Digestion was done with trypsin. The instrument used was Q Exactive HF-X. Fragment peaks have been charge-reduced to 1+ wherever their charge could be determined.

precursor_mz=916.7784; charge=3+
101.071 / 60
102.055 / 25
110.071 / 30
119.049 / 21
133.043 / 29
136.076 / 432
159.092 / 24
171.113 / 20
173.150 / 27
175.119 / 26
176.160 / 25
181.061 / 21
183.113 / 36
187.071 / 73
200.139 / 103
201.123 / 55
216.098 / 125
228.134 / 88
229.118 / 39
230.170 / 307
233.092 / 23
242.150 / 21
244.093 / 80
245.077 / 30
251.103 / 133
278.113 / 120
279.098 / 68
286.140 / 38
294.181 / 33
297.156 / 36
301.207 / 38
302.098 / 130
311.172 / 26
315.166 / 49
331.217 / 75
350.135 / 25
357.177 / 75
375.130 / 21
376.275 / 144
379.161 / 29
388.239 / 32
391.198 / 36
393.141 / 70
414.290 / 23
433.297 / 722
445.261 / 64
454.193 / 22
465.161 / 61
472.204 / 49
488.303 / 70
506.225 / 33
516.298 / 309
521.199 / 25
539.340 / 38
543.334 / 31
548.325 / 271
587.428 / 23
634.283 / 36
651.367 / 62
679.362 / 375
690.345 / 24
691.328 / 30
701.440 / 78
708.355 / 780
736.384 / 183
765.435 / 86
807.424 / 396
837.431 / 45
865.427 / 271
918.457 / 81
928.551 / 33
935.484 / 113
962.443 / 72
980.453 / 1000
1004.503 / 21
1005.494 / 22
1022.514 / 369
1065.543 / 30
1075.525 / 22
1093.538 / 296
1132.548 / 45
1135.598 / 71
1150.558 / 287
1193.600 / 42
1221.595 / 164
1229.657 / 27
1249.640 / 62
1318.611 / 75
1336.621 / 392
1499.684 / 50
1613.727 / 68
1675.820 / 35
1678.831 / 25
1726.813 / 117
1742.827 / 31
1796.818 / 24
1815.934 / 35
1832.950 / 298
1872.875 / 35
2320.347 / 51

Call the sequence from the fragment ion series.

A precursor at m/z 916.7784 with charge 3+ means a neutral mass of 2747.313 Da.

y ions: C-terminus first, starting mass water plus a proton (19.018):
y1 376.275: +357.257 = K(+229.16)
y2 433.297: +57.022 = G
y3 548.325: +115.028 = D
y4 708.355: +160.030 = C(+57.02)
y5 807.424: +99.069 = V
y6 935.484: +128.060 = Q
y7 1022.514: +87.030 = S
y8 1135.598: +113.084 = L/I
y9 1249.640: +114.042 = N
Remainder from the last y ion to MH+: 1498.68 = residues left unassigned

b series (read from the N-terminus; start 1.007, a proton):
b1 331.217: +330.210 = T with the terminal +229.16
b2 388.239: +57.022 = G
b3 445.261: +57.022 = G
b4 516.298: +71.037 = A
b5 679.362: +163.064 = Y
b6 736.384: +57.022 = G
b7 865.427: +129.043 = E
b8 980.453: +115.026 = D
b9 1093.538: +113.085 = L/I
b10 1150.558: +57.020 = G
b11 1221.595: +71.037 = A
b12 1336.621: +115.026 = D
b13 1499.684: +163.063 = Y
b14 1613.727: +114.043 = N
b15 1726.813: +113.086 = L/I

matched_peptide = [+229.1629]-TGGAYGEDLGADYNLSQVC[+57.0215]DGK[+229.1629]; calculated_mass = 2747.311 Da. The mass differences alone cannot distinguish L from I.

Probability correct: 99%
Assignments:
101.071: imm(Q)
102.055: imm(E)
133.043: imm(C(cam))
136.076: imm(Y)
171.113: internal LG
183.113: internal LS-H2O
187.071: internal GE
200.139: internal NL-CO
201.123: internal LS
216.098: internal SQ
228.134: internal NL
229.118: internal DL
230.170: intact tag
242.150: internal LGA
244.093: internal GAD
245.077: internal ED
251.103: internal DY-CO
278.113: internal YN
279.098: internal DY
286.140: internal DLG
297.156: internal NLS-H2O
302.098: internal GED
315.166: internal NLS
331.217: b1
350.135: internal YGE
357.177: internal DLGA
375.130: internal VC[+57.0215]D
376.275: y1
388.239: b2
391.198: internal YNL
393.141: internal DYN
433.297: y2
445.261: b3
465.161: internal YGED
488.303: a4
506.225: internal DYNL
516.298: b4
548.325: y3
651.367: a5
679.362: b5
690.345: y4-H2O
691.328: y4-NH3
708.355: y4
736.384: b6
807.424: y5
837.431: a7
865.427: b7
918.457: y6-NH3
935.484: y6
962.443: b8-H2O
980.453: b8
1004.503: y7-H2O
1005.494: y7-NH3
1022.514: y7
1065.543: a9
1075.525: b9-H2O
1093.538: b9
1132.548: b10-H2O
1135.598: y8
1150.558: b10
1193.600: a11
1221.595: b11
1249.640: y9
1318.611: b12-H2O
1336.621: b12
1499.684: b13
1613.727: b14
1726.813: b15
1796.818: b16-NH3